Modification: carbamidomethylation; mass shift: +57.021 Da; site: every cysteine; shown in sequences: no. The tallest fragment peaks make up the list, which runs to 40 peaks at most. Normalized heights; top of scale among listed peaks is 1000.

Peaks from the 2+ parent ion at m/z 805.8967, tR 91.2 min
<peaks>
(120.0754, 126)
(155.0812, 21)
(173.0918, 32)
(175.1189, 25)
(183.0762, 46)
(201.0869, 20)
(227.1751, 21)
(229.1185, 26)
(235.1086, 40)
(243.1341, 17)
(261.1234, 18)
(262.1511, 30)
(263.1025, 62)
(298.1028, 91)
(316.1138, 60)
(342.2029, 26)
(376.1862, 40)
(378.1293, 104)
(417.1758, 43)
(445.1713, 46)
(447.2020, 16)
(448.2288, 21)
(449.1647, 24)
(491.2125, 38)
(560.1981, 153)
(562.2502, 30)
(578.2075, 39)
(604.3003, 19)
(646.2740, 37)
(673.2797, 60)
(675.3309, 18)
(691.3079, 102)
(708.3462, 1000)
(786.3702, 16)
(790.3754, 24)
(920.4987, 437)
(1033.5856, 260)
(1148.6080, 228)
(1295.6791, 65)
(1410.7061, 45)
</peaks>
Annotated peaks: a2 = 173.09 | y1 = 175.12 | b2-H2O = 183.08 | b2 = 201.09 | int(LL) = 227.18 | int(DL) = 229.12 | int(DF-CO) = 235.11 | int(PY) = 261.12 | y2 = 262.15 | int(DF) = 263.10 | b3-H2O = 298.10 | b3 = 316.11 | int(DLL) = 342.20 | int(FDL) = 376.19 | int(DFD) = 378.13 | b4-H2O = 445.17 | int(PYW) = 447.20 | y3 = 448.23 | int(ADFD) = 449.16 | int(DFDL) = 491.21 | b5-H2O = 560.20 | b5 = 578.21 | b6-H2O = 673.28 | y5 = 708.35 | b7-H2O = 786.37 | y7 = 920.50 | y8 = 1033.59 | y9 = 1148.61 | y10 = 1295.68 | y11 = 1410.71
Proposed peptide: EADFDLLVPYWSR
Chance of being right: 0.99
Modified residues: none; Chemical formula: C76H107N17O22; Precursor error: +0.7 ppm; Intensity explained: 88%; Cleavages seen: 9 of 12; Protein match: DUF7779 domain-containing protein (SMACR_12808, A0A8S8ZJ90); Residues: 1103-1115; Protein's organism: Sordaria macrospora

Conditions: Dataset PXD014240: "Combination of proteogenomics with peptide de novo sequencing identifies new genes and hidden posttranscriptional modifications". The sample was prepared from Sordaria macrospora. Sample conditions: strain: R19027 (wild type); genotype: wild type; genome: PRJNA391581; material: mycelium; time: 7 days; medium: BMM liquid medium; method: trypsin digestion, pH 8. The digesting enzyme was trypsin.